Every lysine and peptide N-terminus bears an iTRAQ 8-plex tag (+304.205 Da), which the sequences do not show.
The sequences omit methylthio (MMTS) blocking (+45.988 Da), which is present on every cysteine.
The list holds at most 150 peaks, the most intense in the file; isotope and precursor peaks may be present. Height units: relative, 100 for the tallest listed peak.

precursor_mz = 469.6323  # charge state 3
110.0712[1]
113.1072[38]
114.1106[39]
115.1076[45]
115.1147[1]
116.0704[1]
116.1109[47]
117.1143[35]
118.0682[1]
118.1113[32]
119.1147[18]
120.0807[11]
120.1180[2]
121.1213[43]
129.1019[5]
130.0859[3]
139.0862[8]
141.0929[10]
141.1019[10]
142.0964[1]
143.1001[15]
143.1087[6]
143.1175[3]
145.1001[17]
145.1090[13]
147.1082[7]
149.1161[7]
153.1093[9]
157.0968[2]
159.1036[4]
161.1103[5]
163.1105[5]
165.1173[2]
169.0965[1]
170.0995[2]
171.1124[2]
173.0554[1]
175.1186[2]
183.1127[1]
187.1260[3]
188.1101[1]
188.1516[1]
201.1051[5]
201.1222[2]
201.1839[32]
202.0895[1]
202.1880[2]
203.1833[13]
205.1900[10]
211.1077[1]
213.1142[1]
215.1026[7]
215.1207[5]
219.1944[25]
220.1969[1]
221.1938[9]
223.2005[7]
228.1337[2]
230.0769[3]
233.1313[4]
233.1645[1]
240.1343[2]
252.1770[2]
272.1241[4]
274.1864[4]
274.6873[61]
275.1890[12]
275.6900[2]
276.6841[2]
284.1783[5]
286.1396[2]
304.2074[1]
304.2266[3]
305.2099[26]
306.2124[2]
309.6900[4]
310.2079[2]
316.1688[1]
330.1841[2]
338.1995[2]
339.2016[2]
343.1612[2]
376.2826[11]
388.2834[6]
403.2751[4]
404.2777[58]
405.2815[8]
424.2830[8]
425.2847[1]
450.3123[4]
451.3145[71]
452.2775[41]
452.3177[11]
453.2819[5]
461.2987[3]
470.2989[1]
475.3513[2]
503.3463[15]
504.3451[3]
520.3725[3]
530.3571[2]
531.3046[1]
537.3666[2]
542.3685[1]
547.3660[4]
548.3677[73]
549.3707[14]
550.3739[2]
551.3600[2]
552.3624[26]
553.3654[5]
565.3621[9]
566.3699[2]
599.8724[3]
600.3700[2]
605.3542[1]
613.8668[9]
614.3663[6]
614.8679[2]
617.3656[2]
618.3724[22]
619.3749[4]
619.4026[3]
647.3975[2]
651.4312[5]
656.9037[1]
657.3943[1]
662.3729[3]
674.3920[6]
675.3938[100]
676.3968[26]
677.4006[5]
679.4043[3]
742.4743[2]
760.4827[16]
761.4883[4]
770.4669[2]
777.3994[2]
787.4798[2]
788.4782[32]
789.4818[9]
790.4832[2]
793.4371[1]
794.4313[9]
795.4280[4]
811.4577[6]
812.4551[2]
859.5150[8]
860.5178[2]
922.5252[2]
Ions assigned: 113.1072 reporter ion, 114.1106 reporter ion, 115.1076 reporter ion, 115.1147 reporter ion, 116.1109 reporter ion, 117.1143 reporter ion, 118.1113 reporter ion, 119.1147 reporter ion, 120.1180 reporter ion, 121.1213 reporter ion, 141.1019 int. AP-CO, 143.1175 int. GL-CO, 169.0965 int. AP, 171.1124 int. GL, 173.0554 int. DG, 215.1026 int. VD, 272.1241 int. VDG, 274.6873 y2²⁺, 275.1890 y2²⁺ isotope, 275.6900 y2²⁺ 2nd isotope, 286.1396 int. DGL, 305.2099 intact tag, 306.2124 intact tag isotope, 310.2079 y3²⁺, 339.2016 int. GLAP, 376.2826 a1, 404.2777 b1, 405.2815 b1 isotope, 451.3145 y1, 452.3177 y1 isotope, 475.3513 a2, 503.3463 b2, 504.3451 b2 isotope, 530.3571 y2-H2O, 548.3677 y2, 549.3707 y2 isotope, 550.3739 y2 2nd isotope, 618.3724 b3, 619.3749 b3 isotope, 619.4026 y3, 647.3975 a4, 675.3938 b4, 676.3968 b4 isotope, 677.4006 b4 2nd isotope, 760.4827 a5, 761.4883 a5 isotope, 770.4669 b5-H2O, 788.4782 b5, 789.4818 b5 isotope, 790.4832 b5 2nd isotope, 859.5150 b6, 860.5178 b6 isotope
What it could be:
* VVDGLAPK | 0.99
Mods: only the fixed ones; Calculated mass: 1405.8754 Da; Precursor error: -0.3 ppm; Matched intensity: 65%; Residues whose order the peaks leave open: none

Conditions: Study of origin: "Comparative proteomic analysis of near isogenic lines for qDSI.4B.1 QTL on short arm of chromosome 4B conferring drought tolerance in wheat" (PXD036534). The specimen is from Triticum aestivum. Experimental condition: strain: near-isogenic line pair qDSI.4B.1-8; material: flag leaf; time: 7 days after anthesis; fraction: 8. Digestion was done with trypsin. Instrument: Q Exactive HF.